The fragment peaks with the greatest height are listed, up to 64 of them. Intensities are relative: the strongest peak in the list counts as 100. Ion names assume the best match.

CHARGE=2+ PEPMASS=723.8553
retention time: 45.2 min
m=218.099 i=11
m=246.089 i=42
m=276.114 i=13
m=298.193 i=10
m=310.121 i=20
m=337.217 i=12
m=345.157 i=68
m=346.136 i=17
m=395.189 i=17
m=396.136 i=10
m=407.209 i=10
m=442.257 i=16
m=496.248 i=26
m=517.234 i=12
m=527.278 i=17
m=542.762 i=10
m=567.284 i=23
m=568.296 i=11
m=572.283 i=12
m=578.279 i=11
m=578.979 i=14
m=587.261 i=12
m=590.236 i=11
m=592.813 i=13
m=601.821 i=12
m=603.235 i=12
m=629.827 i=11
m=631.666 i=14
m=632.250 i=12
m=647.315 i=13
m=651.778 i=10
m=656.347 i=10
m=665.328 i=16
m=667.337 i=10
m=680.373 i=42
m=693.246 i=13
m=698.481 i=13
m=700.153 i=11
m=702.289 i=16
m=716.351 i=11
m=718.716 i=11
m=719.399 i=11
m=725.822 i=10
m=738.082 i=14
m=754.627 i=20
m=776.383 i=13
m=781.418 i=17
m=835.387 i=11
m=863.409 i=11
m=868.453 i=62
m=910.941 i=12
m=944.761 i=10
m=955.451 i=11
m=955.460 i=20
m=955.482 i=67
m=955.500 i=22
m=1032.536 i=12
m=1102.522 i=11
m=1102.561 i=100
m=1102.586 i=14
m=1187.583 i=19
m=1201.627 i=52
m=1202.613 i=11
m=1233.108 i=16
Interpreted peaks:
y4	496.248
y5 +A	567.284
y6 +L	680.373
y7 +T	781.418
y8 +S	868.453
y9 +S	955.482
y10 +F	1102.561
y11 +V	1201.627
b2 +NM	246.089
b3 +V	345.157
y11-NH3^2	592.813
b8-NH3	863.409
a2	218.099
Leading candidate: NMVFSSTLATYGR
Confidence in the match: almost certain, 99%
Theoretical neutral mass: 1445.6973 Da
Precursor mass error: -0.9 ppm
Explained intensity: 44%
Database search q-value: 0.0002
Protein match: Potassium-transporting ATPase ATP-binding subunit (NEF87_001576, A0ABY6HPD0)
Residues: 213-225
Precursor neutral mass: 1445.696 Da

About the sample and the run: This one is from Candidatus Lokiarchaeum ossiferum. Protein cleavage by trypsin. Instrument of acquisition: timsTOF HT.